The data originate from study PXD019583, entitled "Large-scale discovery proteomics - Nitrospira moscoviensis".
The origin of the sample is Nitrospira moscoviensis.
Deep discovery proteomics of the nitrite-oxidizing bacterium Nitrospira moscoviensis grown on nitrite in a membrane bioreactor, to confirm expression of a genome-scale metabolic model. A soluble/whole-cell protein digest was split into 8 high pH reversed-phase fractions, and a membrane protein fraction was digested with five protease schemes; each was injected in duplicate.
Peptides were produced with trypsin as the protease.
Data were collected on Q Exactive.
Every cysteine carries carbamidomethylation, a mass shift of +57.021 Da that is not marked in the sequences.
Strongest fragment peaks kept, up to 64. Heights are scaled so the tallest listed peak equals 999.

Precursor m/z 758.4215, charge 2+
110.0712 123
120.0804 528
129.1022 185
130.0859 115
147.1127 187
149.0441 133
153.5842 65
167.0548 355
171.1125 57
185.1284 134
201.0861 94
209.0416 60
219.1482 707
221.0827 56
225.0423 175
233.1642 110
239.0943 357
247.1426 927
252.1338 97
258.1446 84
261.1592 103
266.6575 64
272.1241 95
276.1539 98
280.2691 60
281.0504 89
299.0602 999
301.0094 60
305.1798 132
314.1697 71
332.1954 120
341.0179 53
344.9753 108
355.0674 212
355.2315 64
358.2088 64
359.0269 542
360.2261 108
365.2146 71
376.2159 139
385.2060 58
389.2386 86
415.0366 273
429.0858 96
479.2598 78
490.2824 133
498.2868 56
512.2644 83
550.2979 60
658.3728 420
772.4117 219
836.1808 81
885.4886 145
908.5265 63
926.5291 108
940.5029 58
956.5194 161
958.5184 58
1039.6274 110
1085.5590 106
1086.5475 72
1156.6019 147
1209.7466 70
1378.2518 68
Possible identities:
1. VFIAEALNPATIEK [99%]
Formula: C70H114N16O21
Share of listed intensity explained: 45%
Bond coverage: 11 of 13
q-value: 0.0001
Protein's organism: Nitrospira moscoviensis
Order not shown by the fragments: V1-F2, P9-A10
Assignments: immonium F 120.0804 | y1-H2O 129.1022 | y1-NH3 130.0859 | y1 147.1127 | a2 219.1482 | b2 247.1426 | y2-H2O 258.1446 | int(AEA) 272.1241 | y2 276.1539 | int(IAE) 314.1697 | int(FIA) 332.1954 | b3 360.2261 | int(IAEA) 385.2060 | y3 389.2386 | y4 490.2824 | int(PATIE) 512.2644 | y6 658.3728 | y7 772.4117 | y8 885.4886 | y9 956.5194 | y10 1085.5590 | y11 1156.6019